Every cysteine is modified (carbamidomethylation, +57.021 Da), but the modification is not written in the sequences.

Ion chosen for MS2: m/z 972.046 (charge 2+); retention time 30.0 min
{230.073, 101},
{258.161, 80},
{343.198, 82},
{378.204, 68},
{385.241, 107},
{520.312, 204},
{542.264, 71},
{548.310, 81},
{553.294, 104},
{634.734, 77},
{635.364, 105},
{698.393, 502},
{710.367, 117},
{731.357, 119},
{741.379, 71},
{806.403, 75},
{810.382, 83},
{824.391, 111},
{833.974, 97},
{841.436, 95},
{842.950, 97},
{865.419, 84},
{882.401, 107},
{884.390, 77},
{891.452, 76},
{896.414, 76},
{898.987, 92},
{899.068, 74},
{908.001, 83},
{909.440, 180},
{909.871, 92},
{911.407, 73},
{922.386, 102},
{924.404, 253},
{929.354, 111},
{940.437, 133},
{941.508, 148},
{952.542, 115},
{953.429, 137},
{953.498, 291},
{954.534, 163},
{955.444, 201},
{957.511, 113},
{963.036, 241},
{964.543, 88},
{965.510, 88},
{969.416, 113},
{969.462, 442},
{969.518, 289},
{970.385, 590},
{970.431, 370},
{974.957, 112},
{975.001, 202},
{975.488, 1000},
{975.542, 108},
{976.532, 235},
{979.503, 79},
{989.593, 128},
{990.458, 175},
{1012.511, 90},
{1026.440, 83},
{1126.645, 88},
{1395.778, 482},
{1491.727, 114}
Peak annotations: 635.364 [y(5)], 989.593 [y(9)], 1126.645 [y(10) +H], 1395.778 [y(13) +PTA], 698.393 [y(13)++], 833.974 [y(16)++ +TGI], 378.204 [b(3) +IYT], 548.310 [b(5) +GI], 898.987 [b(17)++], 520.312 [a(5)], 963.036 [precursor-H2O++]
Putative peptide: IYTGIPTAHGALLTHHLK
Confidence: 0.90
Modifications: none
Elemental formula: C90H143N25O23
Share of listed intensity explained: 20%
Bonds covered: 7 of 17
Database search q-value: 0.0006
Measured neutral mass: 1942.077 Da
Residues whose order the peaks leave open: I1-Y2, G4-I5, P6-A8, G10-L13, T14-L17

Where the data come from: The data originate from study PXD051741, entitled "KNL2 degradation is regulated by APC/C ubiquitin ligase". The sample was taken from Arabidopsis thaliana. The sample: extract: IgG bead affinity purification, in-gel tryptic digest. The peptides come from proteins digested with trypsin. Run on maXis.